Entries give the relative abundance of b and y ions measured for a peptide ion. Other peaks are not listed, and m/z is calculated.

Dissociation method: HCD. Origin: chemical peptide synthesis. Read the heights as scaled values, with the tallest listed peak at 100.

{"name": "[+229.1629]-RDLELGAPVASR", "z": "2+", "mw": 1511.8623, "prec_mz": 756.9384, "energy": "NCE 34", "data": [[175.119, 100, "y1"], [386.271, 49, "b1"], [770.452, 46, "y8"], [501.298, 35, "b2"], [743.425, 33, "b4"], [1012.579, 32, "y10"], [590.848, 30, "b9++"], [541.314, 25, "b8++"], [1127.605, 25, "y11"], [492.787, 24, "b7++"], [984.568, 22, "b7"], [600.346, 20, "y6"], [529.309, 18, "y5"], [669.883, 18, "b11++"], [626.367, 17, "b10++"], [657.368, 17, "y7"], [262.151, 11, "y2"], [1338.758, 11, "b11"], [614.382, 8, "b3"], [457.269, 7, "b6++"], [913.530, 7, "b6"], [333.188, 6, "y3"], [899.495, 6, "y9"], [856.509, 5, "b5"], [1180.689, 3, "b9"]]}

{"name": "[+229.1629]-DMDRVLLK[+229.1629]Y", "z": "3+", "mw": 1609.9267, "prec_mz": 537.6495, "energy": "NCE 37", "data": [[539.339, 100, "y2"], [591.265, 79, "b3"], [652.423, 79, "y3"], [510.842, 58, "y6++"], [374.186, 47, "b4++"], [633.876, 47, "y8++"], [765.507, 47, "y4"], [345.197, 37, "b1"], [864.576, 37, "y5"], [476.238, 26, "b2"], [182.081, 21, "y1"], [536.805, 16, "b7++"], [423.721, 11, "b5++"], [480.263, 11, "b6++"]]}

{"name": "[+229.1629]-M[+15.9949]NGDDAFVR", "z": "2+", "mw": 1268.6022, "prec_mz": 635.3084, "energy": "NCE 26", "data": [[492.293, 100, "y4"], [778.324, 59, "b5"], [607.320, 50, "y5"], [175.119, 33, "y1"], [663.297, 30, "b4"], [996.429, 20, "b7"], [1095.498, 17, "b8"], [849.361, 12, "b6"], [893.411, 11, "y8"], [377.206, 6, "b1"], [491.249, 3, "b2"], [274.187, 2, "y2"], [421.256, 2, "y3"]]}

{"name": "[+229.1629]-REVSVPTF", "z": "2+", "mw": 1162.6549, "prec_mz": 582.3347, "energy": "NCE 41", "data": [[701.414, 100, "b4"], [351.211, 98, "b4++"], [267.134, 68, "y2"], [800.483, 55, "b5"], [364.187, 40, "y3"], [400.745, 34, "b5++"], [449.271, 33, "b6++"], [166.086, 29, "y1"], [386.271, 23, "b1"], [515.314, 17, "b2"], [614.382, 15, "b3"], [499.795, 9, "b7++"], [998.583, 1, "b7"]]}

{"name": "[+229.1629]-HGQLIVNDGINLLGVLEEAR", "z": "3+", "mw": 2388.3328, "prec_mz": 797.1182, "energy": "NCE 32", "data": [[773.415, 100, "y7"], [886.499, 61, "y8"], [582.322, 58, "b9++"], [695.886, 52, "b11++"], [1113.626, 47, "y10"], [752.428, 46, "b12++"], [778.477, 43, "b5"], [333.200, 35, "b4++"], [665.393, 32, "b4"], [877.546, 30, "b6"], [389.742, 25, "b5++"], [617.325, 22, "y5"], [553.811, 20, "b8++"], [999.583, 19, "y9"], [638.864, 17, "b10++"], [552.309, 14, "b3"], [716.394, 13, "y6"], [1163.637, 13, "b9"], [439.276, 11, "b6++"], [504.241, 11, "y4"], [246.156, 9, "y2"], [276.658, 8, "b3++"], [1106.616, 8, "b8"], [1276.721, 8, "b10"], [1283.732, 8, "y12"], [375.199, 7, "y3"], [496.298, 7, "b7++"], [991.589, 7, "b7"], [175.119, 6, "y1"], [1512.802, 6, "y14"], [367.229, 5, "b1"], [1398.759, 5, "y13"], [837.480, 4, "b14++"], [1226.710, 4, "y11"], [1611.870, 3, "y15"], [808.970, 2, "b13++"], [1390.764, 2, "b11"], [424.251, 1, "b2"]]}

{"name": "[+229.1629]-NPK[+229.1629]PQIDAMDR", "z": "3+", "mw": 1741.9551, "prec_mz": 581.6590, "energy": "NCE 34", "data": [[626.377, 100, "b7++"], [175.119, 85, "y1"], [399.766, 70, "b3++"], [492.223, 67, "y4"], [700.382, 64, "y10++"], [784.929, 61, "b10++"], [344.213, 51, "b1"], [661.895, 23, "b8++"], [945.446, 23, "y8"], [512.321, 18, "b5++"], [568.863, 14, "b6++"], [727.416, 9, "b9++"], [607.250, 7, "y5"], [473.227, 5, "y8++"], [720.334, 4, "y6"], [798.524, 3, "b3"], [290.146, 2, "y2"], [441.266, 2, "b2"], [651.856, 2, "y9++"], [848.393, 2, "y7"], [448.292, 1, "b4++"]]}

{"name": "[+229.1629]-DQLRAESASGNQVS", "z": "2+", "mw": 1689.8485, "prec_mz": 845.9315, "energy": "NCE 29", "data": [[743.876, 100, "b12++"], [793.410, 63, "b13++"], [345.197, 15, "b1"], [679.847, 15, "b11++"], [942.521, 4, "b6"], [1346.666, 4, "y13"], [1358.686, 4, "b11"], [594.315, 3, "b9++"], [622.825, 3, "b10++"], [1100.590, 3, "b8"], [205.118, 2, "y2"], [333.177, 2, "y3"], [473.256, 2, "b2"], [515.280, 2, "b7++"], [550.799, 2, "b8++"], [586.340, 2, "b3"], [742.441, 2, "b4"], [1244.643, 2, "b10"], [1486.745, 2, "b12"], [106.050, 1, "y1"], [749.342, 1, "y8"], [1187.622, 1, "b9"]]}

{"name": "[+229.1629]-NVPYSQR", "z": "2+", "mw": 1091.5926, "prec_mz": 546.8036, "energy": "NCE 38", "data": [[443.282, 100, "b2"], [344.213, 63, "b1"], [175.119, 61, "y1"], [650.326, 61, "y5"], [703.398, 36, "b4"], [749.394, 20, "y6"], [790.430, 19, "b5"], [918.488, 12, "b6"], [303.178, 8, "y2"], [540.334, 8, "b3"], [553.273, 4, "y4"], [390.210, 3, "y3"]]}

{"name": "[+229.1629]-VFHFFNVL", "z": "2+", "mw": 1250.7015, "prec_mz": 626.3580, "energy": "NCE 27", "data": [[511.276, 100, "b6++"], [560.811, 70, "b7++"], [380.721, 15, "b4++"], [454.255, 14, "b5++"], [613.366, 12, "b3"], [760.434, 10, "b4"], [907.503, 7, "b5"], [231.170, 3, "y2"], [1021.546, 3, "b6"], [345.213, 2, "y3"], [476.307, 2, "b2"], [492.282, 2, "y4"], [329.239, 1, "b1"]]}

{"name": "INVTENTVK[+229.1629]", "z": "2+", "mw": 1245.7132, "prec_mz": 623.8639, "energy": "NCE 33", "data": [[228.134, 100, "b2"], [376.276, 80, "y1"], [920.525, 50, "y6"], [690.435, 49, "y4"], [475.344, 46, "y2"], [819.477, 33, "y5"], [576.392, 32, "y3"], [327.203, 18, "b3"], [1019.593, 12, "y7"], [410.242, 7, "y5++"], [428.250, 7, "b4"], [772.384, 7, "b7"], [557.293, 3, "b5"]]}

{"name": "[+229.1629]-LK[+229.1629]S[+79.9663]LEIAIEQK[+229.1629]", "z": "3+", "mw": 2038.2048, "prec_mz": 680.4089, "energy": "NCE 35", "data": [[633.377, 100, "y3"], [555.322, 71, "b5++"], [504.334, 68, "y2"], [817.498, 60, "y5"], [376.276, 52, "y1"], [746.461, 50, "y4"], [611.864, 47, "b6++"], [930.582, 37, "y6"], [350.760, 25, "b2++"], [703.925, 17, "b8++"], [343.254, 15, "b1"], [1059.625, 13, "y7"], [1172.709, 11, "y8"], [768.446, 8, "b9++"], [434.259, 6, "b3++"], [490.801, 5, "b4++"], [867.510, 5, "b3"], [317.192, 4, "y3++"], [373.734, 4, "y4++"], [700.512, 3, "b2"]]}

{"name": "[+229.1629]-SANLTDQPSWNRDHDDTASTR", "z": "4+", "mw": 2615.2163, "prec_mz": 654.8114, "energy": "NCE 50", "data": [[502.282, 100, "b3"], [388.239, 41, "b2"], [317.202, 26, "b1"], [175.119, 21, "y1"], [535.283, 19, "y5"], [615.366, 15, "b4"], [831.441, 7, "b6"], [765.337, 6, "y7"], [902.396, 6, "y8"], [434.236, 5, "y4"], [363.199, 4, "y3"], [276.167, 3, "y2"], [716.414, 3, "b5"], [1017.423, 2, "y9"], [587.266, 1, "y10++"], [780.843, 1, "y13++"]]}

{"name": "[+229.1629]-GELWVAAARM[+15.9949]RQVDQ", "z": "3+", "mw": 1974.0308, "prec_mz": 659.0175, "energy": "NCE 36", "data": [[715.398, 100, "b4"], [529.318, 83, "b3"], [147.076, 33, "y1"], [262.103, 33, "y2"], [416.234, 33, "b2"], [814.466, 33, "b5"], [592.343, 21, "b9++"], [645.331, 17, "y5"], [885.503, 12, "b6"], [287.192, 4, "b1"], [956.540, 4, "b7"], [1027.577, 4, "b8"]]}

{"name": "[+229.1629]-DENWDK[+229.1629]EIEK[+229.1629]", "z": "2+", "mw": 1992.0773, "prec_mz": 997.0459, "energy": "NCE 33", "data": [[552.855, 100, "y5++"], [889.389, 76, "b5"], [376.276, 62, "y1"], [824.951, 59, "y9++"], [1104.703, 57, "y5"], [505.318, 50, "y2"], [1375.689, 29, "b7"], [345.197, 24, "b1"], [688.348, 17, "b7++"], [747.445, 16, "y4"], [1219.730, 15, "y6"], [588.283, 12, "b3"], [1617.816, 12, "b9"], [474.240, 11, "b2"], [618.402, 11, "y3"], [809.412, 11, "b9++"]]}